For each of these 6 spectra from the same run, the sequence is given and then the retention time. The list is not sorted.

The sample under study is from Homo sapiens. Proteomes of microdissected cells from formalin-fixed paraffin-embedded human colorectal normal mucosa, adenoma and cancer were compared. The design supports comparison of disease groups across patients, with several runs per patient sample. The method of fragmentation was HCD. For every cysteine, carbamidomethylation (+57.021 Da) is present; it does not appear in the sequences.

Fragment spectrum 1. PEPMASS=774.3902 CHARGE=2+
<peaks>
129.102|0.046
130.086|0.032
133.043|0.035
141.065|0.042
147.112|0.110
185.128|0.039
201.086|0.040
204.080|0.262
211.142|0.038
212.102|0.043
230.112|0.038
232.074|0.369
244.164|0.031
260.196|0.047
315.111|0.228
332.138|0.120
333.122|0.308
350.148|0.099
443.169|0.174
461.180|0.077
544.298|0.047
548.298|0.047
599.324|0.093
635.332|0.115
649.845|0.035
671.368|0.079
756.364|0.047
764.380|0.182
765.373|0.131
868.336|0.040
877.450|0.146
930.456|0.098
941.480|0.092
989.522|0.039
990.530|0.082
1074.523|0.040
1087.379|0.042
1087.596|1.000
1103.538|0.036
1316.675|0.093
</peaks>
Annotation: y1 at 147.112 | y2 at 260.196 | y5 at 548.298 | y6 at 635.332 | y7 at 764.380 | y8 at 877.450 | y9 at 990.530 | y10 at 1087.596 | y10(2+) at 544.298 | y12 at 1316.675 | b2 at 232.074 | b3 at 333.122 | b4 at 461.180 | y1-18 at 129.102 | y1-17 at 130.086 | y11-18(2+) at 599.324 | y12-18(2+) at 649.845 | b3-18 at 315.111 | b4-18 at 443.169 | a1 at 133.043 | a2 at 204.080 | parent-18(2+) at 765.373 | PI internal at 211.142 | TQ-18 internal at 212.102 | TQ internal at 230.112
Top candidate: CATQPIIESSSNIK
P(correct): 99%
Elution time: 87.2 minutes

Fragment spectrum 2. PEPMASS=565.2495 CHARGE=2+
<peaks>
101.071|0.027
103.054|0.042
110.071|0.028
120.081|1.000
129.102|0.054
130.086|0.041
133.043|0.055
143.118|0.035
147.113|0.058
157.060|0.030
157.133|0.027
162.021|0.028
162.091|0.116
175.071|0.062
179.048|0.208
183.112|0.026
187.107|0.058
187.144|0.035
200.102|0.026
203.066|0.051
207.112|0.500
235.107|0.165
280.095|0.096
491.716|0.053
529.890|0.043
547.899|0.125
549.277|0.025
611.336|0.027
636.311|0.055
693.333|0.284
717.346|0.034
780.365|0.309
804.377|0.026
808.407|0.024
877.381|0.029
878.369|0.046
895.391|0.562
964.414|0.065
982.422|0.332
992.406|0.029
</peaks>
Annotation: y1 at 179.048 | y2 at 280.095 | y4 at 549.277 | y5 at 636.311 | y6 at 693.333 | y7 at 780.365 | y8 at 895.391 | y9 at 982.422 | y9(2+) at 491.716 | b2 at 235.107 | y8-18 at 877.381 | y8-17 at 878.369 | y9-18 at 964.414 | a2 at 207.112 | SN(deam)-28 internal at 175.071 | SN(deam) internal at 203.066 | imm. F at 120.081 | imm. C(cam) at 133.043
Top candidate: FSN(deam)SGSRITC
P(correct): 99%
Elution time: 60.6 minutes

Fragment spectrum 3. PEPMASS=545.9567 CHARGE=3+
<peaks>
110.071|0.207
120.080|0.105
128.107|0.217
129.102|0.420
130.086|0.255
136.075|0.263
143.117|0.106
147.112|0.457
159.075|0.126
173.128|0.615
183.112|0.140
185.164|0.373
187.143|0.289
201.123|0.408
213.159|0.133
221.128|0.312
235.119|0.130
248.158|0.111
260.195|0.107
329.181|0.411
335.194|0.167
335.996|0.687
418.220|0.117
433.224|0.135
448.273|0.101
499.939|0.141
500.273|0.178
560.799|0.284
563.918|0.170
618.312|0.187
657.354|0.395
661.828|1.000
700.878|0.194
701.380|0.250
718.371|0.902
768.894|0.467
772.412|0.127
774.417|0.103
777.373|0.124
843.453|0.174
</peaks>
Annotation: y1 at 147.112 | y2 at 248.158 | y3 at 335.194 | y4 at 448.273 | y10(2+) at 560.799 | y11(2+) at 618.312 | y12(2+) at 661.828 | y13(2+) at 718.371 | y14(2+) at 768.894 | b2 at 201.123 | y1-18 at 129.102 | y1-17 at 130.086 | b2-18 at 183.112 | a2 at 173.128 | AS internal at 159.075
Top candidate: VTISDASQRTEISTK
P(correct): 99%
Elution time: 77.1 minutes

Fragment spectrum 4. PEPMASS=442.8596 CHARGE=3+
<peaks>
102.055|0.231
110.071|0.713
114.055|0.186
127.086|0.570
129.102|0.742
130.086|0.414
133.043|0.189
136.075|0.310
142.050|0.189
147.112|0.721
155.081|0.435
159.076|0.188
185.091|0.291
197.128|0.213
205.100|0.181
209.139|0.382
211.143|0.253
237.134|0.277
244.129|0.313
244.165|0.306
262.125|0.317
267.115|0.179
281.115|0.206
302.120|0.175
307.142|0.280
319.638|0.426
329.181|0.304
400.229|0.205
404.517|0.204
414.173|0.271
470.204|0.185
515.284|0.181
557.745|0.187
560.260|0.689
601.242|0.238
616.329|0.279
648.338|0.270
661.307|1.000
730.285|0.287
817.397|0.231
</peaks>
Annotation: y2 at 244.129 | y3 at 400.229 | y4 at 560.260 | y5 at 661.307 | y7 at 817.397 | y9(2+) at 557.745 | y10(3+) at 404.517 | a2 at 185.091 | imm. H at 110.071 | imm. C(cam) at 133.043
Top candidate: DPCHGVTCRPQ
P(correct): 99%
Elution time: 42.0 minutes

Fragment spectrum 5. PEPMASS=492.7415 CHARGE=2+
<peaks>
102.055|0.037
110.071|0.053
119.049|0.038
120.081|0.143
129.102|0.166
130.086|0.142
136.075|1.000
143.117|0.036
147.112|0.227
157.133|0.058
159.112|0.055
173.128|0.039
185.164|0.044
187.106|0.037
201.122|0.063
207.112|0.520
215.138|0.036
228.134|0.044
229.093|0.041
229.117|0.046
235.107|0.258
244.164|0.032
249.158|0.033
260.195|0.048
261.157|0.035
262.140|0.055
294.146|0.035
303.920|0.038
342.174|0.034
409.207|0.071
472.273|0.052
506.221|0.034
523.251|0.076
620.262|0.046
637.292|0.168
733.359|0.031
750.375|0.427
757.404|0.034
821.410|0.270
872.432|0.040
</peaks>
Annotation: y1 at 147.112 | y2 at 262.140 | y3 at 409.207 | y4 at 523.251 | y5 at 637.292 | y6 at 750.375 | y7 at 821.410 | b2 at 235.107 | y1-18 at 129.102 | y1-17 at 130.086 | y4-17 at 506.221 | y5-17 at 620.262 | a2 at 207.112 | LN internal at 228.134 | NN internal at 229.093 | LNN internal at 342.174 | imm. F at 120.081 | imm. Y at 136.075
Top candidate: YALNNFDK
P(correct): 99%
Elution time: 85.6 minutes

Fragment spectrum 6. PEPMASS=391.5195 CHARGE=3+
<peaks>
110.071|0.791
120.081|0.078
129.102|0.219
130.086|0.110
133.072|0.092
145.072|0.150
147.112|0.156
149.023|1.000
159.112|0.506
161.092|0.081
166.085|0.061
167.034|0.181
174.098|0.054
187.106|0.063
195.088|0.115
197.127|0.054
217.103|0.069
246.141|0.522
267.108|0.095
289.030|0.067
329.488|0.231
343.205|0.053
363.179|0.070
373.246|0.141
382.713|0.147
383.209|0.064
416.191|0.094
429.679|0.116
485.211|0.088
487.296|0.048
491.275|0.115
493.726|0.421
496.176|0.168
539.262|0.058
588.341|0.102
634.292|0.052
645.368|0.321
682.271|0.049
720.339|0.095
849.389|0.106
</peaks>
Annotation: y1 at 147.112 | y4 at 491.275 | y4(2+) at 246.141 | y6 at 720.339 | y7 at 849.389 | y8(2+) at 493.726 | y8(3+) at 329.488 | b2 at 187.106 | b6 at 682.271 | b8(2+) at 485.211 | y1-18 at 129.102 | y1-17 at 130.086 | y3-17 at 343.205 | y7-18(2+) at 416.191 | a2 at 159.112 | HE internal at 267.108 | HEND internal at 496.176 | imm. H at 110.071
Top candidate: SVHENDMRGK
P(correct): 99%
Elution time: 15.3 minutes